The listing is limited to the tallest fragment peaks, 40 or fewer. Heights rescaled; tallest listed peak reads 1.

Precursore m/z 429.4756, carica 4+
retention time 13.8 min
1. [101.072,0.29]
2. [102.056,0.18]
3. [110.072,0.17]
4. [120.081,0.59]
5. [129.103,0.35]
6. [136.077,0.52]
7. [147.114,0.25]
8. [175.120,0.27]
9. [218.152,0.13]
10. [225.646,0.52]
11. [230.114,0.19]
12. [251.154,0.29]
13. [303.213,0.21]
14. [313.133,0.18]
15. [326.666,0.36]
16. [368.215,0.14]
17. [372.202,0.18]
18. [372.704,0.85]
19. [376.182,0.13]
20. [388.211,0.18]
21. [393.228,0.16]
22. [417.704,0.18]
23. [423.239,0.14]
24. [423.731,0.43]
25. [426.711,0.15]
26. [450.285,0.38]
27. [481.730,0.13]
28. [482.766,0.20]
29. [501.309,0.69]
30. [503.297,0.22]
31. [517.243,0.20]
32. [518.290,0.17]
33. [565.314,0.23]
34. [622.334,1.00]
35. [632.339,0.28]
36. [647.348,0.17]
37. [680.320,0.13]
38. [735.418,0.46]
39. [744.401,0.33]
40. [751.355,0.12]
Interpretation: LHHEYATQLGDFKR
How sure: 0.99
Molecular formula: C77H115N23O22
Explained intensity: 63%
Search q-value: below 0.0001
Protein match: Universal stress protein (C3Y92_14615, A0A4P6I3D2)
Position in protein: 224-237
Peak assignments: 622.334 (y5), 120.081 (imm. F), 136.077 (imm. Y), 225.646 (y3++), 735.418 (y6), 423.731 (y7-NH3++), 450.285 (y3), 101.072 (imm. Q), 251.154 (b2), 175.120 (y1), 565.314 (y4), 303.213 (y2), 482.766 (y8++), 230.114 (internal TQ), 102.056 (imm. E), 417.704 (b7-H2O++), 388.211 (b3), 518.290 (y9++), 110.072 (imm. H), 426.711 (b7++), 423.239 (y7-H2O++), 368.215 (y6++), 680.320 (b5), 376.182 (b6++), 481.730 (b8-H2O++), 751.355 (b6)

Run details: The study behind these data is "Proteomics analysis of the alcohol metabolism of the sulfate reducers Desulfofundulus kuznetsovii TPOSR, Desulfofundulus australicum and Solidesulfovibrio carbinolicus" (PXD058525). Recorded for this sample: material: cells; genotype: wild type; treatment: electron donor: ethanol; dose: 20 mM; medium: sulfate basal medium with cobalt and vitamin B12; time: mid-exponential phase. Digested with trypsin. These are HCD spectra acquired on Orbitrap Exploris 480.